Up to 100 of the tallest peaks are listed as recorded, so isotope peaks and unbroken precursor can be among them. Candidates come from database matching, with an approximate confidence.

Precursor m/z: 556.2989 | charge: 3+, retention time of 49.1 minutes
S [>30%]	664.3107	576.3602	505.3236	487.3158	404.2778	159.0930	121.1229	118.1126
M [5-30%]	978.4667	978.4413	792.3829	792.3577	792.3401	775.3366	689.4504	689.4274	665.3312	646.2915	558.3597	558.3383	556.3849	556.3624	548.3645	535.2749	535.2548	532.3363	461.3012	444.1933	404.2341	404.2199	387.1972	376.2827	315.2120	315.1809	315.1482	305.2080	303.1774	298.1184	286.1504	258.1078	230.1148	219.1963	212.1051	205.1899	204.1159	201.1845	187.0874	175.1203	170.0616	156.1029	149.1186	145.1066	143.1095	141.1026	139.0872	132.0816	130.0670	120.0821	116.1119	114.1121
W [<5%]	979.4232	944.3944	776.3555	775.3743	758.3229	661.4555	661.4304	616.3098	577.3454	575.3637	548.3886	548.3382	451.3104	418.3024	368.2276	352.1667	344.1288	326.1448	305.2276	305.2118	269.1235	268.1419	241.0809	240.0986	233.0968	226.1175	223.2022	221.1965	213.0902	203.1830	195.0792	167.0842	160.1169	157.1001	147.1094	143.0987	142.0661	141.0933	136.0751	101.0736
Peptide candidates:
1. (itraq8)-VTAIWQEMTQR | 99%
PTMs: an iTRAQ 8-plex tag on the N-terminus
Error: -4.0 ppm
Protein: Superoxide dismutase [Cu-Zn] (SOD3, A0ABI7Z8X1)
Species: Felis catus
Neutral mass: 1665.875 Da
Assigned peaks: 175.12 (y(1)); 303.18 (y(2)); 404.22 (y(3)); 535.27 (y(4)); 664.31 (y(5)); 792.36 (y(6)); 978.44 (y(7)); 404.28 (b(1)); 505.32 (b(2)); 576.36 (b(3)); 689.45 (b(4)); 286.15 (y(2)-NH3); 387.20 (y(3)-NH3); 646.29 (y(5)-H2O); 775.34 (y(6)-NH3); 487.32 (b(2)-H2O); 558.36 (b(3)-H2O); 376.28 (a(1)); 548.36 (a(3)); 661.46 (a(4)); 240.10 (internal-QE-H2O); 258.11 (internal-QE); 159.09 (W immonium); 305.21 (intact tag); 114.11 (reporter); 116.11 (reporter); 118.11 (reporter); 121.12 (reporter)

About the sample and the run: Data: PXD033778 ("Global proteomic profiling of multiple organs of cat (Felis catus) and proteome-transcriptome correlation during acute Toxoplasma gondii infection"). The sample derives from Felis catus. The peptides result from digestion with trypsin. Data were collected on TripleTOF 5600.